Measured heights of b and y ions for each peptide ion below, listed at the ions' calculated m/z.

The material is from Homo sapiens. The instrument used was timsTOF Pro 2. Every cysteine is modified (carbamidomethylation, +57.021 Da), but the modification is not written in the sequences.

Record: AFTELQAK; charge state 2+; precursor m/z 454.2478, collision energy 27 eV
219.113 8 b2
320.160 5 b3
346.208 12 y3
449.203 1 b4
459.293 16 y4
562.287 5 b5
588.335 32 y5
689.383 100 y6
690.346 7 b6
761.383 3 b7
836.451 12 y7

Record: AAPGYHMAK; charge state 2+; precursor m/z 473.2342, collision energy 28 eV
218.150 18 y2
349.190 30 y3
486.249 25 y4
597.278 13 b6
649.313 40 y5
706.334 39 y6
799.356 11 b8
803.387 100 y7
874.424 14 y8

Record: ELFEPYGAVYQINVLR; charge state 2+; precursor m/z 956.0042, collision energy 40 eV
243.134 52 b2
288.203 43 y2
387.271 61 y3
390.202 43 b3
501.314 66 y4
519.245 91 b4
614.398 64 y5
616.298 42 b5
742.457 100 y6
779.361 41 b6
836.383 19 b7
905.520 75 y7
907.420 34 b8
1004.589 40 y8
1006.488 44 b9
1075.626 43 y9
1132.647 41 y10
1169.551 20 b10
1295.711 20 y11
1392.763 17 y12
1521.806 23 y13
1623.805 8 b14

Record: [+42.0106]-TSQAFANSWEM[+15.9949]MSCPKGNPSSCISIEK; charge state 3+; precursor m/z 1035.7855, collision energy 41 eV
418.713 64 y7 2+
596.287 55 y11 2+
749.386 90 y6
836.418 100 y7
1035.453 51 b9
1035.952 64 y18 2+
1135.469 29 b20 2+
1164.496 45 b10
1178.985 86 b21 2+
1229.529 76 y21 2+

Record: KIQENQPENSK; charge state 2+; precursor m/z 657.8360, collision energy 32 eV
348.188 85 y3
370.245 46 b3
574.283 62 y5
702.342 86 y6
741.389 54 b6
816.385 66 y7
945.427 100 y8
967.484 34 b8
1073.486 49 y9
1186.570 75 y10

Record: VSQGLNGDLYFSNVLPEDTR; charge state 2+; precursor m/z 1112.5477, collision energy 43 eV
276.167 34 y2
485.272 22 b5
599.315 28 b6
617.289 100 y5
730.373 26 y6
771.363 20 b8
829.441 28 y7
884.447 29 b9
943.484 38 y8
1030.516 23 y9
1047.510 6 b10
1177.585 28 y10
1194.579 14 b11
1281.611 32 b12
1340.648 24 y11
1395.654 8 b13
1453.732 14 y12
1607.806 14 b15

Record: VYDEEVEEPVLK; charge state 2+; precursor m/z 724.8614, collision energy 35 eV
260.197 32 y2
263.139 25 b2
378.166 32 b3
456.318 71 y4
507.209 44 b4
585.361 38 y5
636.251 36 b5
714.403 84 y6
735.320 53 b6
813.472 56 y7
864.362 12 b7
942.514 71 y8
993.405 25 b8
1071.557 24 y9
1090.458 14 b9
1186.584 100 y10
1189.526 16 b10
1302.610 27 b11
1349.647 26 y11

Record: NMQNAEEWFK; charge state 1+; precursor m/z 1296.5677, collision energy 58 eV
294.181 99 y2
374.149 100 b3
480.261 81 y3
488.192 62 b4
559.229 81 b5
609.303 89 y4
688.272 15 b6
738.346 86 y5
809.383 82 y6
817.315 62 b7
923.426 96 y7
1003.394 64 b8
1051.484 17 y8
1150.462 60 b9
1182.525 35 y9

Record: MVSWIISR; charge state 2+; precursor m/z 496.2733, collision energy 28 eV
231.116 8 b2
262.151 7 y2
318.148 16 b3
375.235 31 y3
488.319 17 y4
504.228 8 b4
617.312 10 b5
674.398 15 y5
730.396 6 b6
761.430 100 y6
860.499 23 y7